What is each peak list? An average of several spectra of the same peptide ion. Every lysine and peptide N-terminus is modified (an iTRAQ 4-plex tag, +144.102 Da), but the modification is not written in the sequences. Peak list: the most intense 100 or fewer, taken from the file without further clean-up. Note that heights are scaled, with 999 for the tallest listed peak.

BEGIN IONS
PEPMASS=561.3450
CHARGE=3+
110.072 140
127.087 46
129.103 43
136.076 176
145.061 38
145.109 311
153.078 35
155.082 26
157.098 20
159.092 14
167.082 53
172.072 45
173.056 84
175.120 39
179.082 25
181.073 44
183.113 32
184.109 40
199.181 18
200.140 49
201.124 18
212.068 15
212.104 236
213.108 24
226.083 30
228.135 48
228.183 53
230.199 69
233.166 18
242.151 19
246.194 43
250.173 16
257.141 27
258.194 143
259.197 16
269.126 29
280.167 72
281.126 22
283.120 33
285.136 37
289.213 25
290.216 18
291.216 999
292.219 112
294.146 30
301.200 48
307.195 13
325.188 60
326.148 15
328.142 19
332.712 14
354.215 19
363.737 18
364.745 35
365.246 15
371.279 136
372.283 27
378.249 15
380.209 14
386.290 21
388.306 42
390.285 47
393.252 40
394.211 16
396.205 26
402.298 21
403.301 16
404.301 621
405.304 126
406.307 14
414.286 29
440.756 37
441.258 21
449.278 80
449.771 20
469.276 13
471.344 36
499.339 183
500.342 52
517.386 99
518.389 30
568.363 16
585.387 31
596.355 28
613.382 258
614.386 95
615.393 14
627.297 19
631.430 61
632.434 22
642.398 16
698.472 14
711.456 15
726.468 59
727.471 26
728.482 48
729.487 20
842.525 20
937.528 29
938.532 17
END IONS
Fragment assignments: GP-CO internal 127.087, whole tag 145.109, GP internal 155.082, NG internal 172.072, PN-CO internal 184.109, NL-CO internal 200.140, PN internal 212.104, PN internal isotope 213.108, NL internal 228.135, a1 230.199, LQ internal 242.151, b1 258.194, b1 isotope 259.197, GPN internal 269.126, y1 291.216, y1 isotope 292.219, PNI internal 325.188, NGGP internal 326.148, y5++ 364.745, y5++ isotope 365.246, b2 371.279, b2 isotope 372.283, y2-H2O 386.290, y6++ 393.252, y2 404.301, y2 isotope 405.304, y2 2nd isotope 406.307, LQNL internal 469.276, a3 471.344, b3 499.339, b3 isotope 500.342, y3 517.386, y3 isotope 518.389, a4 585.387, b4-NH3 596.355, b4 613.382, b4 isotope 614.386, b4 2nd isotope 615.393, y4 631.430, y4 isotope 632.434, a5 698.472, y5-NH3 711.456, b5 726.468, b5 isotope 727.471, y5 728.482, y5 isotope 729.487, y7 842.525, b8-NH3 937.528, b8-NH3 isotope 938.532
Best candidate: ILQNLNGGPNIIK (0.99)
Modified residues: only the fixed ones
Elemental formula: C70[13C]6H132N20[15N]2O20
Theoretical neutral mass: 1681.0130 Da
Matched intensity: 72%
Bonds covered: 12 of 12

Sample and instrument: Organism: Plasmodium falciparum. Fragmentation type: HCD.